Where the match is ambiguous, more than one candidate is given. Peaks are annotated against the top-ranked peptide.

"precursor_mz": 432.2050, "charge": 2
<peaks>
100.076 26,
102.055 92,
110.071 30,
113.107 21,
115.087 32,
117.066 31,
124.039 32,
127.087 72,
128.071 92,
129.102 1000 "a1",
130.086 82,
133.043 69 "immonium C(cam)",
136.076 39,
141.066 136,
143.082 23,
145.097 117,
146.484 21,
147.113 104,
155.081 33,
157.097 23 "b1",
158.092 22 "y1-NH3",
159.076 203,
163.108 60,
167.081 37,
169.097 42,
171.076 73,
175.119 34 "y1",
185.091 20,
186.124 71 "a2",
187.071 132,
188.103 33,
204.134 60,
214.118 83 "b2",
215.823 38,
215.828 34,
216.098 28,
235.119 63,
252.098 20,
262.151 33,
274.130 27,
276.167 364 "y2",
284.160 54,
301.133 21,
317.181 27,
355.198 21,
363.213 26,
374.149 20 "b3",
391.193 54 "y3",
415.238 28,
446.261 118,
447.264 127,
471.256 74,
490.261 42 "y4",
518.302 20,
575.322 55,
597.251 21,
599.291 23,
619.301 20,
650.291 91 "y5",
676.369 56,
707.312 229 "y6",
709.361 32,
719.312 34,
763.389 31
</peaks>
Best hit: [Carbamidomethyl]-VGC[Carbamidomethyl]VDTR
Reliability: fairly confident, 90%
Molecular formula: C33H58N12O13S
Calculated mass: 862.3967 Da
Precursor mass error: -1.5 ppm
Bonds covered: 6 of 6
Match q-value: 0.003
Order not shown by the fragments: none

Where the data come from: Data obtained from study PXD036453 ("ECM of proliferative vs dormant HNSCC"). Organisms in this study: Homo sapiens and Mus musculus. Sample conditions: strain: HEp3; material: tumor xenograft; health: head and neck squamous cell carcinoma; tumor state: proliferative; extract: decellularized ECM-enriched insoluble fraction. Digestion enzyme: trypsin. What were the spectra measured on? LTQ Orbitrap Velos.